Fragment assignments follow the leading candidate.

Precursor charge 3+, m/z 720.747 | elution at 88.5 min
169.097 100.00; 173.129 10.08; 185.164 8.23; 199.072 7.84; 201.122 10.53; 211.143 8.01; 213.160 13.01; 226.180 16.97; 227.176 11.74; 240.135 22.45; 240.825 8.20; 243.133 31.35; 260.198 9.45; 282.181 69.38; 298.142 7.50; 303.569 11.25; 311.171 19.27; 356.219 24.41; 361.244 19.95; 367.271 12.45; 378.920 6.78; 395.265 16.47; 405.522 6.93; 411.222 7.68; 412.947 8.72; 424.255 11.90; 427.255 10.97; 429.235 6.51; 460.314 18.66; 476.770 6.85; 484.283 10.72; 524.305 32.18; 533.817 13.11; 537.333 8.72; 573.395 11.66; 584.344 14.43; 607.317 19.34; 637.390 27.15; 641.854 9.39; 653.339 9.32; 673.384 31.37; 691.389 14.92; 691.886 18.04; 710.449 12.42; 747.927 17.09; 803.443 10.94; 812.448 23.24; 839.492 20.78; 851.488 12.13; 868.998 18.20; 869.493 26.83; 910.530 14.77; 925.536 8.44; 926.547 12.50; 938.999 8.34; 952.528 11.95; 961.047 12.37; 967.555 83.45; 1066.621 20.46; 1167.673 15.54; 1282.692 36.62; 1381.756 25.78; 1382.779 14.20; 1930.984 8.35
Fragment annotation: 260.20 is y2, 361.24 is y3, 460.31 is y4, 573.40 is y5, 710.45 is y6, 839.49 is y7, 910.53 is y8, 967.56 is y9, 484.28 is y9++, 1066.62 is y10, 533.82 is y10++, 1167.67 is y11, 584.34 is y11++, 1282.69 is y12, 641.85 is y12++, 1381.76 is y13, 691.39 is y13++, 747.93 is y14++, 812.45 is y15++, 869.00 is y16++, 925.54 is y17++, 961.05 is y18++, 673.38 is y19+++, 240.14 is b3, 311.17 is b4, 424.26 is b5, 537.33 is b6, 803.44 is y15-H2O++, 952.53 is y18-NH3++, 169.10 is internal-AP, 173.13 is internal-TV-CO, 185.16 is internal-IV-CO, 201.12 is internal-TV, 213.16 is internal-IV, 227.18 is internal-LL, 243.13 is internal-LE, 282.18 is internal-PAL, 356.22 is internal-LLE, 395.27 is internal-PALL, 427.26 is internal-ALLE, 429.24 is internal-IVDT, 524.31 is internal-PALLE, 637.39 is internal-PALLEI, 691.89 is y13++ 13C, 869.49 is y16++ 13C
Peptide: AAPALLEIVDTVGAEHLVTLK, probability 98%
Modifications: none; Theoretical neutral mass: 2159.2202 Da; Share of listed intensity explained: 83%; Backbone bonds with an ion: 18 of 20; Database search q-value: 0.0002; Observed mass: 2159.219 Da; Order not shown by the fragments: L20-K21

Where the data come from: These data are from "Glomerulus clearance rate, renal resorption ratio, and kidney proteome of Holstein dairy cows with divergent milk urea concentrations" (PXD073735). Derived from Bos taurus. The sample: strain: German Holstein; material: kidney cortex and medulla; medium: total mixed ration, 15% crude protein. Proteolysis was carried out with trypsin. Acquired on Q Exactive HF.